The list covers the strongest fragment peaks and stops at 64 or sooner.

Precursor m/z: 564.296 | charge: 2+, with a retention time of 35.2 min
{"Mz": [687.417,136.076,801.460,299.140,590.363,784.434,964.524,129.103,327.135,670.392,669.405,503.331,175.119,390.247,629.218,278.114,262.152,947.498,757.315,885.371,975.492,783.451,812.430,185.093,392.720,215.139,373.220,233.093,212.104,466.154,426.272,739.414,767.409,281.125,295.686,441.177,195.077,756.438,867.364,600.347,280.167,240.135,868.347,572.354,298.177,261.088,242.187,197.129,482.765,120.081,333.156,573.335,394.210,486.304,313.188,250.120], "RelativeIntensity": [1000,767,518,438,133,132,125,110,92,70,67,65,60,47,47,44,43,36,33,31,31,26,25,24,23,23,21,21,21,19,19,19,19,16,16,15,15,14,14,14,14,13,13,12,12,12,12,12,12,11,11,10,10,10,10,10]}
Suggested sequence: YYNPSLKSR
Match probability: 0.99
Mods: none
Theoretical neutral mass: 1126.5771 Da
Matched intensity: 88%
Cleavages seen: 8 of 8
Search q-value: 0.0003
Residues the ladder does not order: none
Explained peaks: 175.119 is y1 | 262.152 is y2 | 390.247 is y3 | 503.331 is y4 | 590.363 is y5 | 295.686 is y5 2+ | 687.417 is y6 | 801.460 is y7 | 964.524 is y8 | 482.765 is y8 2+ | 327.135 is b2 | 441.177 is b3 | 373.220 is y3-NH3 | 486.304 is y4-NH3 | 572.354 is y5-H2O | 573.335 is y5-NH3 | 669.405 is y6-H2O | 670.392 is y6-NH3 | 783.451 is y7-H2O | 784.434 is y7-NH3 | 392.720 is y7-NH3 2+ | 947.498 is y8-NH3 | 299.140 is a2 | 185.093 is PS internal | 212.104 is NP internal | 242.187 is LK internal | 250.120 is YN-CO internal | 278.114 is YN internal | 280.167 is PSL-H2O internal | 298.177 is PSL internal | 426.272 is PSLK internal | 136.076 is Y immonium

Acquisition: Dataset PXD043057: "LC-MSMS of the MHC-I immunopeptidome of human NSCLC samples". This one is from Homo sapiens. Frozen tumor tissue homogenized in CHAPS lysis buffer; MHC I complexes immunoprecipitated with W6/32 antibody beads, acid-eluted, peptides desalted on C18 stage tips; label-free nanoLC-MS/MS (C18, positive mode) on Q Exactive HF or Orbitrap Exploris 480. Conditions of this sample: material: lung tumor tissue; clinical group: non-small cell lung carcinoma; extract: MHC class I immunoprecipitation (W6/32), eluted peptides. Data were acquired on peptides that had not been treated with a protease.